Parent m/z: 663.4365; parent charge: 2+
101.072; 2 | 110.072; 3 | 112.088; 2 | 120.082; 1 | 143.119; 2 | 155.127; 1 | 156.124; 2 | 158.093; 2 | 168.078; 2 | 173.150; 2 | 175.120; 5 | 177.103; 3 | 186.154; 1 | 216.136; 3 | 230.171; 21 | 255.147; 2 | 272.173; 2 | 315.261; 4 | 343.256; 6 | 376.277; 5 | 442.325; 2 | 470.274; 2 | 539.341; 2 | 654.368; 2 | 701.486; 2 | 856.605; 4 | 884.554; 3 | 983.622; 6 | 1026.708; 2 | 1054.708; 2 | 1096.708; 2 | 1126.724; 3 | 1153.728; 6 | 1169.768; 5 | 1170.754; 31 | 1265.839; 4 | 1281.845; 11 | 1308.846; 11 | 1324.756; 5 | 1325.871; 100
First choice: [TMT6plex]-IVGK[TMT6plex]PTPR
ID confidence: very likely, 90%
Not ruled out: -
Formula: C55[13C]8H110N14[15N]2O14
Mass error: -0.9 ppm
Bonds covered: 5 of 7
Source protein: Aerobic-type carbon monoxide dehydrogenase homolog, large subunit (coxL2, Q0KDS2)
Position in protein: 214-221
Precursor neutral mass: 1324.858 Da
Fragment matches: y1 175.120; y2 272.173; y4 470.274; y6 884.554; y7 983.622; b1 343.256; b2 442.325; b4 856.605; b6 1054.708; y1-NH3 158.093; y2-NH3 255.147; a1 315.261; a6 1026.708; precursor 1325.871; imm R-NH3 112.088; tag ion 230.171

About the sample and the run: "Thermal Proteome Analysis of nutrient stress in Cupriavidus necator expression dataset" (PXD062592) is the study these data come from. Sample: Cupriavidus necator H16. Conditions of this sample: strain: H16; material: cells. The enzyme used for digestion was trypsin. The spectra were recorded on Q Exactive. Fragment peaks have been charge-reduced to 1+ wherever their charge could be determined.